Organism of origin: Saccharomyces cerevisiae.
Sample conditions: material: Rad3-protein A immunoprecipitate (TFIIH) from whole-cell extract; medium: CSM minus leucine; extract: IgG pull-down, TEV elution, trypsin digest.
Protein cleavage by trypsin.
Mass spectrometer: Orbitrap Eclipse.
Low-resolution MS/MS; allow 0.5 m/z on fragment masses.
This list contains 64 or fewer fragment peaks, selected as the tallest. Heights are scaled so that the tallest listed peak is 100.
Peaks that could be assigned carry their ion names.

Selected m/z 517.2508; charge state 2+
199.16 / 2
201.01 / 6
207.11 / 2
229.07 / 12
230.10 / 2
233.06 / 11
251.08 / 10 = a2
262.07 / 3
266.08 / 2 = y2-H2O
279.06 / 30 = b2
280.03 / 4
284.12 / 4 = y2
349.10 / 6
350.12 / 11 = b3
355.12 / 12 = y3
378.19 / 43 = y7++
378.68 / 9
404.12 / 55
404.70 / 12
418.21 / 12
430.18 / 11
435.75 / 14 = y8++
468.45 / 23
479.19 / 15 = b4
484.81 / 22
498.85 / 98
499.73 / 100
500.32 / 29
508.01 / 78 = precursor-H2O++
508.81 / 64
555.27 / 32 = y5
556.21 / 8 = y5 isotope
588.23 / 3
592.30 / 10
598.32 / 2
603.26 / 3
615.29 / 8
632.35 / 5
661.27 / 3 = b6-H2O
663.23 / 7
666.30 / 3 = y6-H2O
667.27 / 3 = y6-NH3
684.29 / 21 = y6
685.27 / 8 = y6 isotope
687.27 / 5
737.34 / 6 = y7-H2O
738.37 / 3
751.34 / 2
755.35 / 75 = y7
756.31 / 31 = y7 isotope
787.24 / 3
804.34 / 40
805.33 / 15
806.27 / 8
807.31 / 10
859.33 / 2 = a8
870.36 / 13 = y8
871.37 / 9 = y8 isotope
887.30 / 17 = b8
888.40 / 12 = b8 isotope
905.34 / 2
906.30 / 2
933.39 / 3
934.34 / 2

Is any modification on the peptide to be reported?
No reportable modification.

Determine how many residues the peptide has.
9 residues in total.

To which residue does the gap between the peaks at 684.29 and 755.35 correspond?
Spacing 71.06 -> alanine (A), residue mass 71.04.

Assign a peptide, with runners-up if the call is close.
- YDAESIAHK, probability 0.99

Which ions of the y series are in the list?
y2, y3, y5, y6, y7 and y8.